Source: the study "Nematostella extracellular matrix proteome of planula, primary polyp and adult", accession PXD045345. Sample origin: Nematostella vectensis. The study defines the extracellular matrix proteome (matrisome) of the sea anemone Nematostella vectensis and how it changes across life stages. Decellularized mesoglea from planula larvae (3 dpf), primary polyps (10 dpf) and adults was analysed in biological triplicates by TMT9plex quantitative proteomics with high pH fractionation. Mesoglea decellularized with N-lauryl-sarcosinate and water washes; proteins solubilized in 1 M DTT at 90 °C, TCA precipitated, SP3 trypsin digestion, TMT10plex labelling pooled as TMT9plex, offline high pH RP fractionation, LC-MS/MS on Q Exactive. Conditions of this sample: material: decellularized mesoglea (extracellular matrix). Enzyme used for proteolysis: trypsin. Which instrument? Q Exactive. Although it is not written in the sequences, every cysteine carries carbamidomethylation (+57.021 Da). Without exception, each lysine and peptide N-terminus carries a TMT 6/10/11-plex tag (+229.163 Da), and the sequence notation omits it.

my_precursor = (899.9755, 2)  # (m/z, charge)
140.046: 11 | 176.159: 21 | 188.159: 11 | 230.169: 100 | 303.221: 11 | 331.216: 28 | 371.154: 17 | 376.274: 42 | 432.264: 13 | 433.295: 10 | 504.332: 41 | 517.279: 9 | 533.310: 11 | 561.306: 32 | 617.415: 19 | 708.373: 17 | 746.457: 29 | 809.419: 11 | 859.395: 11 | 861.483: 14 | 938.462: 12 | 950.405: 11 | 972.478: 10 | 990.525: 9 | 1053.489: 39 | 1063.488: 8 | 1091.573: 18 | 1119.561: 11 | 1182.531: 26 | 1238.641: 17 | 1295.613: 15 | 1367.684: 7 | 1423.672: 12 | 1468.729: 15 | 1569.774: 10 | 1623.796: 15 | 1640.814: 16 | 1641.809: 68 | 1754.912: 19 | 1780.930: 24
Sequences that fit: {"TTEFTEDELQK": "confident"}
Formula: C73[13C]8H129N15[15N]2O28 | Theoretical neutral mass: 1797.9402 Da | Bond coverage: 10 of 10 | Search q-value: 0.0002 | Residues whose order the peaks leave open: none
What each peak is: intact tag 230.169 | y1 376.274 | y2 504.332 | b7 1053.489 | b3 561.306 | y4 746.457 | b1 331.216 | b8 1182.531 | y3 617.415 | y7 1091.573 | b4 708.373 | y8 1238.641 | y10 1468.729 | b9 1295.613 | y5 861.483 | b2 432.264 | b6 938.462 | b10 1423.672 | a1 303.221 | b5 809.419 | a3 533.310 | y6 990.525 | y9 1367.684